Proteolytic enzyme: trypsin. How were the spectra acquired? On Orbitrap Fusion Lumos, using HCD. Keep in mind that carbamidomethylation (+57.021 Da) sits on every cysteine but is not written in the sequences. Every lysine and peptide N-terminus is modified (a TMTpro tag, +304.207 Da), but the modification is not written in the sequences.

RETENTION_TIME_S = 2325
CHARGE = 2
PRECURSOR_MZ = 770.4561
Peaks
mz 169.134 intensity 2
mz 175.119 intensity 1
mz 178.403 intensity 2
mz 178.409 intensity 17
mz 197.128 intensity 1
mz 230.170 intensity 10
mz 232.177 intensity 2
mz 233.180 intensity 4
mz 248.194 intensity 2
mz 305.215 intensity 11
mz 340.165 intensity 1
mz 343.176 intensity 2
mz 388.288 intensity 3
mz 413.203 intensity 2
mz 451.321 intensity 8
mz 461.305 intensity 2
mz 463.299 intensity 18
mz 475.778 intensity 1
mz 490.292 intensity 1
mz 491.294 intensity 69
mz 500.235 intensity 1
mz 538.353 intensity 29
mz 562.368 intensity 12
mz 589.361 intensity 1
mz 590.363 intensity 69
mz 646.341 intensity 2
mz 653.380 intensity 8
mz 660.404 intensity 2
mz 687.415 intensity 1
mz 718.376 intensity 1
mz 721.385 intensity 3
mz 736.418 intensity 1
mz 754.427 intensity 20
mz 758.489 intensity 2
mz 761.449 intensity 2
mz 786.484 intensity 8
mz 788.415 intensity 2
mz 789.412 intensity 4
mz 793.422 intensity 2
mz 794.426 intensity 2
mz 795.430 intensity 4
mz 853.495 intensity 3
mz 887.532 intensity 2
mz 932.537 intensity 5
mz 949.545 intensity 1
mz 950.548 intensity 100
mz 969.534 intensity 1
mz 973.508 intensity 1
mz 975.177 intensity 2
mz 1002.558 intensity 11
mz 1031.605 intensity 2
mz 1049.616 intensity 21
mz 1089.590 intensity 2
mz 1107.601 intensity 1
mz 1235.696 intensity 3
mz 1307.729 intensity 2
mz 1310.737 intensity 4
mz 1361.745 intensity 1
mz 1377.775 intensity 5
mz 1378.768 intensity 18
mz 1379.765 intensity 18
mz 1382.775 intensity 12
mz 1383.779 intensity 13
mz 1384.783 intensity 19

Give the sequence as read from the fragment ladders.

Given a precursor m/z of 770.4561 and a charge of 2+, the neutral mass equals 1538.898 Da.

y fragments, read from the C-terminus, starting with one water and one proton (19.018):
y1 451.321: +432.303 = K(+304.21)
y2 538.353: +87.032 = S
y3 653.380: +115.027 = D
y4 754.427: +101.047 = T
y5 853.495: +99.068 = V
y6 950.548: +97.053 = P
y7 1049.616: +99.068 = V
Between the last y ion and the whole peptide (MH+): 490.29 = W with the terminal +304.21

Beginning at a proton (1.007), read the b ions from the N-terminus:
b1 491.294: +490.287 = W with the terminal +304.21
b2 590.363: +99.069 = V
b3 687.415: +97.052 = P
b4 786.484: +99.069 = V
b5 887.532: +101.048 = T
b6 1002.558: +115.026 = D
b7 1089.590: +87.032 = S
From the end of the b ladder to the whole peptide (MH+, less water): 432.30 = K(+304.21)

The matched peptide is WVPVTDSK, calculated mass 1538.895 Da.

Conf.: 99%
Fragment assignments: y1 (451.321), y2 (538.353), y3 (653.380), y4 (754.427), y5 (853.495), y6 (950.548), y6²⁺ (475.778), y7 (1049.616), b1 (491.294), b2 (590.363), b3 (687.415), b4 (786.484), b5 (887.532), b6 (1002.558), b7 (1089.590), y4-H2O (736.418), y6-H2O (932.537), y7-H2O (1031.605), a1 (463.299), a2 (562.368), a4 (758.489), parent-H2O²⁺ (761.449), internal-VP-CO (169.134), internal-VP (197.128), internal-PVTD (413.203), internal-PVTDS (500.235), whole tag (305.215)